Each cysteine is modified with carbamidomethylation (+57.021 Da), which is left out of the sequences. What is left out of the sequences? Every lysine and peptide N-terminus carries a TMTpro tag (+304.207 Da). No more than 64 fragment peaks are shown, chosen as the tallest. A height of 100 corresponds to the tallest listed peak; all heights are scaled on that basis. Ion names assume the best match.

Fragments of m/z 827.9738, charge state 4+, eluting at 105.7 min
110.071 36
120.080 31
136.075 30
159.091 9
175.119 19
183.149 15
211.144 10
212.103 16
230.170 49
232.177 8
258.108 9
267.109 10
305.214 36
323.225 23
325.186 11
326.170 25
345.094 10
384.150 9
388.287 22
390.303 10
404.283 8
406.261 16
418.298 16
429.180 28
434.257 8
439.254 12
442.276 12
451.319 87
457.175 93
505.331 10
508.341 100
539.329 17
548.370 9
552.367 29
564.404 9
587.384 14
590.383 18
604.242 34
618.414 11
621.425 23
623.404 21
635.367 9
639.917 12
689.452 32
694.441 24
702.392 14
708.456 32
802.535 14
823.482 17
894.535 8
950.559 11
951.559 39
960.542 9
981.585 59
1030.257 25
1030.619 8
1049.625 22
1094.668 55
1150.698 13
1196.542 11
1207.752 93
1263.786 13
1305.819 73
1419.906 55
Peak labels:
451.319: y1
552.367: y2
623.404: y3
694.441: y4
823.482: y5
960.542: y6
434.257: b1
981.585: b3
1094.668: b4
1207.752: b5
1419.906: b7
539.329: b4-NH3²⁺
406.261: a1
326.170: int(PLD)
439.254: int(LPLD)
110.071: imm H
305.214: whole tag
Candidates: {"EKDILVLPLDLTDTSSHEAATK": "99%"}
Calculated monoisotopic mass: 3307.8697 Da
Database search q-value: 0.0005
Observed mass: 3307.866 Da
Residues the ladder does not order: K2-D3, V6-L7, P8-S16

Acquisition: Sampled organism(s): Mus musculus. The sample: material: chondrocytes; extract: total protein (unenriched); fraction: 06. The proteins had been digested by trypsin. Data acquired on Orbitrap Fusion Lumos.